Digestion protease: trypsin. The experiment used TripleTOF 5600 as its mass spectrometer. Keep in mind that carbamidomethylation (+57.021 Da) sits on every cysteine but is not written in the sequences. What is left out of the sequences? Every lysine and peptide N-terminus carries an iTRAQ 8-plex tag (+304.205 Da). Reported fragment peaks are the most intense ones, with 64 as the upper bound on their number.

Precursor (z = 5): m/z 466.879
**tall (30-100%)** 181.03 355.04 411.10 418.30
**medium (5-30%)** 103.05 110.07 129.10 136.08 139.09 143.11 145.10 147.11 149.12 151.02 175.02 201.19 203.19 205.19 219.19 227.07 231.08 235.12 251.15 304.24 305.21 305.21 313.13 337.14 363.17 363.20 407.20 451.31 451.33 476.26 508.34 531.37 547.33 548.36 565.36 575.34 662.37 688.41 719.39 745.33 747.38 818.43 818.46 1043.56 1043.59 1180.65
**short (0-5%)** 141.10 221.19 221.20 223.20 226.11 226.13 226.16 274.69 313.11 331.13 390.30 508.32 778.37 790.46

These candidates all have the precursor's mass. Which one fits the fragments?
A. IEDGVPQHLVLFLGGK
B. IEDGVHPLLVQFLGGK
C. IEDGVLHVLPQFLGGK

A = IEDGVPQHLVLFLGGK.

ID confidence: firm, 99%
Marked peaks:
- y1, 451.31
- y1^2, 226.16
- y2, 508.34
- y3, 565.36
- b1, 418.30
- b2, 547.33
- b3, 662.37
- b4, 719.39
- b5, 818.46
- b7, 1043.56
- b8, 1180.65
- a1, 390.30
- a5, 790.46
- internal-PQHL, 476.26
- internal-PQHLVL, 688.41
- imm. H, 110.07
- cleaved tag, 305.21